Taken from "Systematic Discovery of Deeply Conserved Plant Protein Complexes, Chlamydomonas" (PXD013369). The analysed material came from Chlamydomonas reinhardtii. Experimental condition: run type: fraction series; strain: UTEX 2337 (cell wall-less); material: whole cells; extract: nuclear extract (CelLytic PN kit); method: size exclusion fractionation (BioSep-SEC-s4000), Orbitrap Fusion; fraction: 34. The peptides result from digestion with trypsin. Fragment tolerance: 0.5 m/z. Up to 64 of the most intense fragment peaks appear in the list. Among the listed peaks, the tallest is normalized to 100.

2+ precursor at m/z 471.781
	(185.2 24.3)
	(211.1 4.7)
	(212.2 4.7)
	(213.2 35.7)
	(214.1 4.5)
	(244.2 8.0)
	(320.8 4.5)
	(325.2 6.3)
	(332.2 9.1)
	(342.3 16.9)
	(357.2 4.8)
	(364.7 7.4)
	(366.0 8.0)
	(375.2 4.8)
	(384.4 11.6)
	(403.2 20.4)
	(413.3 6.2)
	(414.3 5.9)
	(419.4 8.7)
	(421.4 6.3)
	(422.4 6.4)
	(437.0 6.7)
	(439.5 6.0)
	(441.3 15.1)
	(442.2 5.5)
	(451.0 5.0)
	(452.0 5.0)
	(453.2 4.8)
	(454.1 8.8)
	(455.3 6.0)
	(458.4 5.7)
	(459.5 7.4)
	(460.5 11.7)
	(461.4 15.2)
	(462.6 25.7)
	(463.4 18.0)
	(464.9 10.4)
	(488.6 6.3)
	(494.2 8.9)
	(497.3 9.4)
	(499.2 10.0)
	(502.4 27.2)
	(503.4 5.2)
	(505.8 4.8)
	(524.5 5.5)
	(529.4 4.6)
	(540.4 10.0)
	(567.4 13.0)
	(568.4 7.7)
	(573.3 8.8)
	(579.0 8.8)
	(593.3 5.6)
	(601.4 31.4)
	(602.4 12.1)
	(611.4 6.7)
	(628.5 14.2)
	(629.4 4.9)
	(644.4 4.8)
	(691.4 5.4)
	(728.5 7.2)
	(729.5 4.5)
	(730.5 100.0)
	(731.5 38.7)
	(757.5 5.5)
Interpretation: VLEVVANAK [confident, 99%]
Chemical formula: C42H75N11O13
Protein match: Uncharacterized protein (CHLRE_02g104550v5, A0A2K3E2J1)
Protein's organism: Chlamydomonas reinhardtii
Peak labels: a2 (185.2), b2 (213.2), y3 (332.2), b3 (342.3), y4 (403.2), b4 (441.3), b4 isotope (442.2), y5 (502.4), y5 isotope (503.4), b5 (540.4), b6-H2O (593.3), y6 (601.4), y6 isotope (602.4), b6 (611.4), y7 (730.5), y7 isotope (731.5)